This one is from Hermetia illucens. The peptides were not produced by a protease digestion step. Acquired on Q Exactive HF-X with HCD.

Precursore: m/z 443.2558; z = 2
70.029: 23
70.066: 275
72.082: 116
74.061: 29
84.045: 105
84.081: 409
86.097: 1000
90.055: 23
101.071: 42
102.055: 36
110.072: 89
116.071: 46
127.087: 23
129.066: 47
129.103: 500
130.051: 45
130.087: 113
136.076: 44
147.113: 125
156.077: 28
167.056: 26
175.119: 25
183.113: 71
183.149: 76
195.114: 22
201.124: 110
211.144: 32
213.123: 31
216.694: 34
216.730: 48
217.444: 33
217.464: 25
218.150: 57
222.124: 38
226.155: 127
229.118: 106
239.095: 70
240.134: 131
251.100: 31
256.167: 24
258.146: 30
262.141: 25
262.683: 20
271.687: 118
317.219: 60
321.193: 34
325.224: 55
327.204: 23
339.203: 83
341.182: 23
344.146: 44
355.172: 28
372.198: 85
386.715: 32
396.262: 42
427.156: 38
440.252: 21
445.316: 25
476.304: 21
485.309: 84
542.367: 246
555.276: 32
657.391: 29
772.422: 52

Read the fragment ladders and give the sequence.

The precursor ion (m/z 443.2558, charge 2+) has a neutral mass of 884.497 Da.

y series, read from the C-terminus, starting from water plus a proton (19.018):
y1 147.113: +128.095 = K
y2 218.150: +71.037 = A
y3 317.219: +99.069 = V
y4 445.316: +128.097 = K
y5 542.367: +97.051 = P
y6 657.391: +115.024 = D
y7 772.422: +115.031 = D
Difference between MH+ and the last y ion: 113.08 = L/I

From the N-terminus, the b series, with one proton (1.007) as its origin:
b2 229.118: +228.111 = a gap that fits D + L/I, or E + V, or M + P (order open)
b3 344.146: +115.028 = D

Answer: the peptide is LDDPKVAK, with calculated mass 884.497 Da. Note that the steps do not separate L from I.

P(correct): 0.99
Annotation: 70.066 -> Imm-P, 72.082 -> Imm-V, 84.081 -> Imm-K-17, 86.097 -> Imm-L/I, 129.103 -> y1-18, 130.087 -> y1-17, 147.113 -> y1, 201.124 -> a2, 218.150 -> y2, 226.155 -> PK internal, 229.118 -> b2, 271.687 -> y5(2+), 317.219 -> y3, 325.224 -> PKV internal, 341.182 -> DPK internal, 344.146 -> b3, 386.715 -> y7(2+), 396.262 -> PKVA internal, 440.252 -> DPKV internal, 445.316 -> y4, 542.367 -> y5, 657.391 -> y6, 772.422 -> y7